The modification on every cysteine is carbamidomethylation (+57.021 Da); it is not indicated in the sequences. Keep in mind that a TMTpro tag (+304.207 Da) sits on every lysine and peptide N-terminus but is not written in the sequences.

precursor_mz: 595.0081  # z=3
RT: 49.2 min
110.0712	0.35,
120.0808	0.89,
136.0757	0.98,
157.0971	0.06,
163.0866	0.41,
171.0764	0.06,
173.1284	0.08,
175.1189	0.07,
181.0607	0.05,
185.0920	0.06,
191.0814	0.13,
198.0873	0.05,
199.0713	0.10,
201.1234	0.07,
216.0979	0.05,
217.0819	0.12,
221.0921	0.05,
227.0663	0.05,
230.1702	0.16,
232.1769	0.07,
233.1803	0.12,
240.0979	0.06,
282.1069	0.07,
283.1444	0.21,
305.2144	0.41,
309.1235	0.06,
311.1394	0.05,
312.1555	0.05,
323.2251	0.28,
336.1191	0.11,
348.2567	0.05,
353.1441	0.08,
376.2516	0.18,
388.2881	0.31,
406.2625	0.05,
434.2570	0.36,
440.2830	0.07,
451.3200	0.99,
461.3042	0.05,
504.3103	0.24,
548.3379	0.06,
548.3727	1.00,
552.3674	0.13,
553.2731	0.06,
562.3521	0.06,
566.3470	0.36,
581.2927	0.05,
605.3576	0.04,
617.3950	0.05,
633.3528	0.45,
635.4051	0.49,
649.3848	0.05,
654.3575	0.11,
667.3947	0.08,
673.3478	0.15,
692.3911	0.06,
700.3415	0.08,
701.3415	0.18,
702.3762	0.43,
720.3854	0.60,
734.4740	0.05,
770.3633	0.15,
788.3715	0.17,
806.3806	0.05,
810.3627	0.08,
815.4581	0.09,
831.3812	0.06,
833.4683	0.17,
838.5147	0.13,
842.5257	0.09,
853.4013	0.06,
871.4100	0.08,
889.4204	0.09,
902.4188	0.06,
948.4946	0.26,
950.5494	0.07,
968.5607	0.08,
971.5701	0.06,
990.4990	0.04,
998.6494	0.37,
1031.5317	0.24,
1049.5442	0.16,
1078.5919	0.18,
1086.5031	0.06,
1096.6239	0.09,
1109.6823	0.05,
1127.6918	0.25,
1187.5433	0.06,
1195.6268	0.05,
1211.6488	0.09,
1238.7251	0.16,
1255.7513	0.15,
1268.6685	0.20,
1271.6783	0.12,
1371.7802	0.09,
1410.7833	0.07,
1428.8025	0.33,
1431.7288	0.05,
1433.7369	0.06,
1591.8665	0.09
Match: AQESLDTVSPK (near certain)
Elemental formula: C65[13C]14H133N15[15N]4O26
Mass error: +0.3 ppm
Explained intensity: 36%
Order not fixed by the main ion series: none
Ions assigned:
ion	m/z
intact tag	305.2144
a1	348.2567
b1	376.2516
y1	451.3200
b2	504.3103
y2	548.3727
a3	605.3576
y3-H2O	617.3950
b3	633.3528
y3	635.4051
a4	692.3911
b4-H2O	702.3762
b4	720.3854
y4	734.4740
b5-H2O	815.4581
b5	833.4683
b6	948.4946
y6	950.5494
b7-H2O	1031.5317
b7	1049.5442

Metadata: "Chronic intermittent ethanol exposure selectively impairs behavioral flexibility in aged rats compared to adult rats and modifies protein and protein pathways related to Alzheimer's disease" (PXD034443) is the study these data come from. Taxonomy: Rattus norvegicus. Recorded for this sample: material: hippocampus; time: aged (70 weeks old at start); tmt mix: ethanol gavage and water gavage rats; fraction: 20. Proteolysis: trypsin. Measured on Q Exactive HF.